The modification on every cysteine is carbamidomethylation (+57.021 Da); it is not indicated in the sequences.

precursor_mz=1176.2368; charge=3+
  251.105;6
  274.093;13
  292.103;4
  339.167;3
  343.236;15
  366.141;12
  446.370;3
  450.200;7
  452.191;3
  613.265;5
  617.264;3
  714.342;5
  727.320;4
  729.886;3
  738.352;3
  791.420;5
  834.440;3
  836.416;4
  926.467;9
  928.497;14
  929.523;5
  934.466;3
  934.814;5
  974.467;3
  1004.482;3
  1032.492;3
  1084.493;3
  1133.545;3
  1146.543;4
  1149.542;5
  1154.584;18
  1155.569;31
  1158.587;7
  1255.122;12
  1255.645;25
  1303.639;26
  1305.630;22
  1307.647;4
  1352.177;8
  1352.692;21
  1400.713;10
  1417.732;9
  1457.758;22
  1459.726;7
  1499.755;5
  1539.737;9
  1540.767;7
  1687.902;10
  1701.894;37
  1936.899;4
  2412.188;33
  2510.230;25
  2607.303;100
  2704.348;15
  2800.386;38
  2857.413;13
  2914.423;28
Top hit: YSAQYGGPPPPPPGEYGAHADSPVIMVYGLDPVK
Est. probability: 90%
Modifications: none
Chemical formula: C163H236N38O48S
Precursor mass error: -0.8 ppm
Explained intensity: 31%
Bond coverage: 11 of 33
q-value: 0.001
Protein match: Heterogeneous nuclear ribonucleoprotein L2 (hnrnpl2, A8KC22)
Marked peaks: {"b2": 251.105, "y3": 343.236, "b4": 450.200, "b5": 613.265, "y7": 791.420, "y18-17(2+)": 926.467, "y22-17(2+)": 1149.542, "y24(2+)": 1255.122, "y25(2+)": 1303.639, "y26(2+)": 1352.177, "y27(2+)": 1400.713, "y23": 2412.188, "y27": 2800.386, "y28": 2857.413, "y29": 2914.423}

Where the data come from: Origin (species): Danio rerio. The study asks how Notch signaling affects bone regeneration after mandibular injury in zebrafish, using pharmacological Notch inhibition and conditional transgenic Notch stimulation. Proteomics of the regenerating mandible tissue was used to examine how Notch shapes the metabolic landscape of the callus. Conditions of this sample: material: regenerating mandible tissue. Peptides were produced with trypsin as the protease. Instrument used: Q Exactive HF. Note that fragments of known charge are reported as if singly charged.